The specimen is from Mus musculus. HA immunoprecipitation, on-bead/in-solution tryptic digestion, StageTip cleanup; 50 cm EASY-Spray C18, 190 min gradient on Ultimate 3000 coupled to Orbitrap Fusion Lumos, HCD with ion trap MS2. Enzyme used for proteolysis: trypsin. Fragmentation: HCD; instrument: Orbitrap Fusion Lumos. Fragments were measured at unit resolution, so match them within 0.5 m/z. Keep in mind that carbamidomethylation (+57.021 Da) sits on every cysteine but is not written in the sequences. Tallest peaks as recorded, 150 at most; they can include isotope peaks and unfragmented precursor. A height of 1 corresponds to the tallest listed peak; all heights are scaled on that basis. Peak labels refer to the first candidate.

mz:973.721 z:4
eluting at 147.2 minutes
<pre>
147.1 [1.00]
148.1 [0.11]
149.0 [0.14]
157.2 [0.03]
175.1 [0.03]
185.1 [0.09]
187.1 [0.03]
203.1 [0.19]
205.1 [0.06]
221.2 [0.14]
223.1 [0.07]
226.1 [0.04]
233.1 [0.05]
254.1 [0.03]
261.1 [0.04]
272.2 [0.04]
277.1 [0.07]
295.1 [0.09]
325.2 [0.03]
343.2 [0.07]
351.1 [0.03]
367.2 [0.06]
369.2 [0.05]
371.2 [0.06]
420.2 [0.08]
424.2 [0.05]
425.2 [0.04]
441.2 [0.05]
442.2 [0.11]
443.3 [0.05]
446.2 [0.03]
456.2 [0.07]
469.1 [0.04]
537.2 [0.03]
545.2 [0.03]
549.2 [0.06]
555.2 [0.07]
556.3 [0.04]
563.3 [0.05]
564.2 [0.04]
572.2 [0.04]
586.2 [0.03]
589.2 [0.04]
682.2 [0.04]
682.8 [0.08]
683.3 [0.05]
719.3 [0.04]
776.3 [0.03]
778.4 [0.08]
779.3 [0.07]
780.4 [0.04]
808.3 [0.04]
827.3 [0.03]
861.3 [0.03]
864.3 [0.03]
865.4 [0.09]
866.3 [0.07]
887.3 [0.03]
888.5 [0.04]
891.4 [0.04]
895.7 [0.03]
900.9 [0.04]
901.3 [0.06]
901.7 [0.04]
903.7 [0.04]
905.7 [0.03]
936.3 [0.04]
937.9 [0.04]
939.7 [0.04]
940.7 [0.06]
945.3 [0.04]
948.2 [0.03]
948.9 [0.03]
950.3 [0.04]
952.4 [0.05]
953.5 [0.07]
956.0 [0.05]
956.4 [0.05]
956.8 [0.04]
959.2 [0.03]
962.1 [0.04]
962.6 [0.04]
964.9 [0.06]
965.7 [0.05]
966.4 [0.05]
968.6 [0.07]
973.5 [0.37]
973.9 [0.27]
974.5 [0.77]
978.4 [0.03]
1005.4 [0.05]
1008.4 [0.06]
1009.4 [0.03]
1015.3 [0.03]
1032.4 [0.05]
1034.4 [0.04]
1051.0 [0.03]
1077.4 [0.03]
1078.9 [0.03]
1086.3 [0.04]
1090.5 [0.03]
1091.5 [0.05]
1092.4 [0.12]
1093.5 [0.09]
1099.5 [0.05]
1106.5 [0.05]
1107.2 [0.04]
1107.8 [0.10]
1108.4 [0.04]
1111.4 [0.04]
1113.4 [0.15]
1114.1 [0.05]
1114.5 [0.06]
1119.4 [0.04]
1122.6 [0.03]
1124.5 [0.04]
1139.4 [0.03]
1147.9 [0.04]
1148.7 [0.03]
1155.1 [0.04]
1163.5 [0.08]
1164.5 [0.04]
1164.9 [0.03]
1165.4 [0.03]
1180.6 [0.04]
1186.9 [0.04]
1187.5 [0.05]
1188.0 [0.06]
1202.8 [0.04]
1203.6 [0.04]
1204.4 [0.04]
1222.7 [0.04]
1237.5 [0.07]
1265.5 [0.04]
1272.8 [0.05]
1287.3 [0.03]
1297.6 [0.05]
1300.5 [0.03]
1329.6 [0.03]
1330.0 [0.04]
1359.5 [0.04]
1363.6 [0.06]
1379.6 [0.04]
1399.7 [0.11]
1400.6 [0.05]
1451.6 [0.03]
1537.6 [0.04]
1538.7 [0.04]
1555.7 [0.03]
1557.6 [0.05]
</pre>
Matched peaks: 147.1 y1 +K, 589.2 y5, 295.1 y5++, 865.4 y7 +FE, 978.4 y8 +L, 1092.4 y9 +N, 1163.5 y10 +A, 1379.6 y12 +SE, 1537.6 y14 +SA, 1113.4 y29+++, 185.1 b2 +AI, 272.2 b3 +S, 343.2 b4 +A, 456.2 b5 +L, 555.2 b6 +V, 1090.5 b12, 1203.6 b13 +L, 371.2 y3-H2O, 442.2 y4-H2O, 254.1 b3-H2O, 556.3 b6 M+1, 1093.5 y9 M+1, 1164.5 y10 M+1, 1538.7 y14 M+1
Ranking:
* AISALVPQGGPVLCRDEM(ox)EEWSASEANLFEEALEK: 0.98
Modified residues: oxidation on M18
Elemental formula: C168H263N43O59S2
Calculated monoisotopic mass: 3890.8343 Da
Matched intensity: 25%
Bond coverage: 15 of 34
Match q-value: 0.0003
Observed mass: 3890.855 Da
Order not shown by the fragments: A1-I2, P7-V12, C14-W21, S22-A23, S24-E25, F29-E30, E31-E34